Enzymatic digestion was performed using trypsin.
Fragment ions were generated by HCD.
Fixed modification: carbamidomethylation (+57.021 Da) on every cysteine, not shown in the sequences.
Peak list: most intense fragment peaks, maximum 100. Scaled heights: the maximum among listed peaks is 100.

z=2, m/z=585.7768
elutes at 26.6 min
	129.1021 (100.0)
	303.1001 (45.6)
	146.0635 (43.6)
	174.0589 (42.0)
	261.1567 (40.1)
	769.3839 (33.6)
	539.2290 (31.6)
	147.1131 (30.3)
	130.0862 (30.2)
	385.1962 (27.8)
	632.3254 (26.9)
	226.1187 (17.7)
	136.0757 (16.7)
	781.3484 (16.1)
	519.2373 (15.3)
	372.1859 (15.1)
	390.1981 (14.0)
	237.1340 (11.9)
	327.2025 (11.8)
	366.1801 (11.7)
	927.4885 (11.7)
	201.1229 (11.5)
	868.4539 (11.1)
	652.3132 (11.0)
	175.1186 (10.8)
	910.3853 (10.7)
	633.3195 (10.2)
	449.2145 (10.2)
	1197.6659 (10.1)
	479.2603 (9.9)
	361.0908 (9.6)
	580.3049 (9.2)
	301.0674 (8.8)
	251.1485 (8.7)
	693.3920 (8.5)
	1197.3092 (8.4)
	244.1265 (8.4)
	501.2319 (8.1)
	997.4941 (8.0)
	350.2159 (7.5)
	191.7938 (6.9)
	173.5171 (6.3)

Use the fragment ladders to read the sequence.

The precursor has m/z 585.7768 and charge 2+, which gives a neutral mass of 1169.539 Da.

y ions in order from the C-terminus, measured from water plus a proton (19.018):
y1 147.1131: +128.0953 = K
y2 261.1567: +114.0436 = N
y3 390.1981: +129.0414 = E
y4 519.2373: +129.0392 = E
y5 632.3254: +113.0881 = L/I
y6 769.3839: +137.0585 = H
y7 868.4539: +99.0700 = V
y8 997.4941: +129.0402 = E
From the end of the y ladder to the whole peptide (MH+): 173.05 = M with the terminal +42.01

Reading the b ions from the N-terminus, with a proton (1.007) as the start:
b1 174.0589: +173.0516 = M with the terminal +42.01
b2 303.1001: +129.0412 = E
b4 539.2290: +236.1289 = a gap (could be H + V, in either order)
b5 652.3132: +113.0842 = L/I
b6 781.3484: +129.0352 = E
Remainder from the last b ion to MH+ minus water: 371.19 = an unresolved gap

The assignment is (+42.01)-MEVHLEENK, and calculation gives its mass as 1169.539 Da. Telling L from I takes more than these masses.

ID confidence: high, 99%
What each peak is: 147.1131 y1; 261.1567 y2; 390.1981 y3; 519.2373 y4; 632.3254 y5; 769.3839 y6; 385.1962 y6 2+; 868.4539 y7; 997.4941 y8; 174.0589 b1; 303.1001 b2; 539.2290 b4; 652.3132 b5; 781.3484 b6; 129.1021 y1-H2O; 130.0862 y1-NH3; 244.1265 y2-NH3; 372.1859 y3-H2O; 501.2319 y4-H2O; 146.0635 a1; 237.1340 VH internal; 251.1485 HL internal; 350.2159 VHL internal; 366.1801 EVH internal; 479.2603 EVHL internal